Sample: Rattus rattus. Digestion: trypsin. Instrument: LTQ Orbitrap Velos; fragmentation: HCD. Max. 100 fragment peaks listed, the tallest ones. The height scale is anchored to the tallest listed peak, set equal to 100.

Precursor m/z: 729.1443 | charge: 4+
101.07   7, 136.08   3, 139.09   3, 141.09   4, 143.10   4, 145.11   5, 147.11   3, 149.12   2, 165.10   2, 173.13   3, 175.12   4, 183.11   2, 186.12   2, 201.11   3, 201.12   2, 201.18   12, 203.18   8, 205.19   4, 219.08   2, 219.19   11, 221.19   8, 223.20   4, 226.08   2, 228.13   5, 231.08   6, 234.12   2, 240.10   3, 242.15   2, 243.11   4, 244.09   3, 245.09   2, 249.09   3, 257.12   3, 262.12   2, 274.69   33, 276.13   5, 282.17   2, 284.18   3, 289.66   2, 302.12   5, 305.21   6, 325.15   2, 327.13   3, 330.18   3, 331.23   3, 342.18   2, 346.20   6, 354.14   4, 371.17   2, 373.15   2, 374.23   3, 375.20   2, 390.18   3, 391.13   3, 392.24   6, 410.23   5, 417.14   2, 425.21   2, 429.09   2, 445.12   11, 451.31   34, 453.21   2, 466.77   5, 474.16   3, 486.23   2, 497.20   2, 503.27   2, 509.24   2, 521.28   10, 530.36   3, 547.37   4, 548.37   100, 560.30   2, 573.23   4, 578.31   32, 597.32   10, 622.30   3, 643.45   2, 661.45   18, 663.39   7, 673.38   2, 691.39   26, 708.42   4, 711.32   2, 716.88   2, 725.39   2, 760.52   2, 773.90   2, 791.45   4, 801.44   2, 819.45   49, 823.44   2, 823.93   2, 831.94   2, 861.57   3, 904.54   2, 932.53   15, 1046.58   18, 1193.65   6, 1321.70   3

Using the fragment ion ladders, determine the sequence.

Precursor: m/z 729.1443; charge: 4+; neutral mass: 2912.548 Da.

y ions, from the C-terminus, starting at water plus a proton (19.018):
y1 451.31: +432.29 = K(+304.21)
y2 548.37: +97.06 = P
y3 661.45: +113.08 = L/I
y4 760.52: +99.07 = V
y5 861.57: +101.05 = T
Last y -> MH+ (whole peptide): 2051.99 = a gap of unknown composition

From a start of one proton (1.007), the b ions read from the N-terminal end:
b1 392.24: +391.23 = S with the terminal +304.21
b2 521.28: +129.04 = E
b3 578.31: +57.03 = G
b4 691.39: +113.08 = L/I
b5 819.45: +128.06 = Q
b6 932.53: +113.08 = L/I
b7 1046.58: +114.05 = N
b8 1193.65: +147.07 = F
b9 1321.70: +128.05 = Q

The complement of y 861.57 lies 731.29 from b 1321.70: a gap of unknown composition

Reading, N- to C-terminus: [+304.2054]-SEGLQLNFQ{731.29}TVLPK[+304.2054] (unresolved stretches are given as masses). Mass does not tell L from I, so L stands for either.

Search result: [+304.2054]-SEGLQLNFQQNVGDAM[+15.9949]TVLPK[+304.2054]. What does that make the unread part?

QNVGDAM[+15.9949] weighs 731.291, for the gap of 731.29.
Total: 2912.553 Da calculated, 2912.548 Da from the precursor.

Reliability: very strong
What each peak is: 451.31 [y1 +K[+304.2054]], 548.37 [y2 +P], 274.69 [y2(2+)], 661.45 [y3 +L], 331.23 [y3(2+)], 760.52 [y4 +V], 861.57 [y5 +T], 392.24 [b1 +[+304.2054]-S], 521.28 [b2 +E], 578.31 [b3 +G], 691.39 [b4 +L], 819.45 [b5 +Q], 932.53 [b6 +L], 1046.58 [b7 +N], 1193.65 [b8 +F], 1321.70 [b9 +Q], 530.36 [y2-H2O], 643.45 [y3-H2O], 560.30 [b3-H2O], 673.38 [b4-H2O], 801.44 [b5-H2O], 663.39 [a4], 791.45 [a5], 904.54 [a6], 173.13 [internal TV-CO], 183.11 [internal TV-H2O], 201.12 [internal TV], 219.08 [internal AM[+15.9949]], 228.13 [internal LN], 231.08 [internal M[+15.9949]T-H2O], 234.12 [internal NF-CO], 242.15 [internal LQ], 243.11 [internal QN], 244.09 [internal GDA], 249.09 [internal M[+15.9949]T], 257.12 [internal QQ], 262.12 [internal NF], 276.13 [internal FQ], 342.18 [internal QNV], 371.17 [internal QQN], 375.20 [internal LNF], 390.18 [internal NFQ], 391.13 [internal GDAM[+15.9949]], 503.27 [internal QLNF], 101.07 [immonium Q], 305.21 [intact tag]